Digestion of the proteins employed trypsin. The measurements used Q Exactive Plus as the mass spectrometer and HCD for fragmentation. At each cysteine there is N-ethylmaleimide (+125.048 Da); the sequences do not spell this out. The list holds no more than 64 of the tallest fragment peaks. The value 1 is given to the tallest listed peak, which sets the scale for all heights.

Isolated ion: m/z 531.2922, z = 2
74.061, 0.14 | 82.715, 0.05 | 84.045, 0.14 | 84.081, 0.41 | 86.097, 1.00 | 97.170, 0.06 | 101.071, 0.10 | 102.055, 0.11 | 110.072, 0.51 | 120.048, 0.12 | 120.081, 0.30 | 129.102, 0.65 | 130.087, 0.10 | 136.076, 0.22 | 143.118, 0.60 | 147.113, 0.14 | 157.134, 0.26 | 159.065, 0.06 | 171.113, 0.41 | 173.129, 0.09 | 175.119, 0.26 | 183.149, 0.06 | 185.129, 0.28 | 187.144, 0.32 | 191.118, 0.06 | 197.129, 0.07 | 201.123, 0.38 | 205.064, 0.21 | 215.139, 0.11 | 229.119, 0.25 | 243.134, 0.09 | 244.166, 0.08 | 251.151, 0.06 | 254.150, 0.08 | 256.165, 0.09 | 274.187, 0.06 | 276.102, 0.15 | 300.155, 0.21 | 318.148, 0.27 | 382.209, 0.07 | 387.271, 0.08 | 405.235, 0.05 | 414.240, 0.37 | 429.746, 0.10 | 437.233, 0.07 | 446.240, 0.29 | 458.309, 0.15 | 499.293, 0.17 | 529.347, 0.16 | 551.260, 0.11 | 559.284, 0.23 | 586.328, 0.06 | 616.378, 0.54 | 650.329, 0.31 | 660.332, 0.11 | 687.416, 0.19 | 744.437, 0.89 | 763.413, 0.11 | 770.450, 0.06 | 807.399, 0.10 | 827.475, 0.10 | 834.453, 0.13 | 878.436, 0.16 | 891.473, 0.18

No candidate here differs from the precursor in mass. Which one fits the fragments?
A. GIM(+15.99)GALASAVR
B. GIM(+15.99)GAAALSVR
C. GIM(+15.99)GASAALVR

Option: C; peptide: GIM(+15.99)GASAALVR.

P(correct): 0.99
Interpreted peaks: y1 +R = 175.119, y2 +V = 274.187, y3 +L = 387.271, y4 +A = 458.309, y5 +A = 529.347, y6 +S = 616.378, y7 +A = 687.416, y8 +G = 744.437, y9 +M(+15.99) = 891.473, y9^2 = 446.240, b2 +GI = 171.113, b3 +M(+15.99) = 318.148, y9-CH4SO = 827.475, y9-CH4SO^2 = 414.240, y9-H2O^2 = 437.233, b3-CH4SO = 254.150, b5-CH4SO = 382.209, a2 = 143.118, parent-CH4SO^2 = 499.293, int AAL = 256.165, int M(+15.99)GA = 276.102, imm L/I = 86.097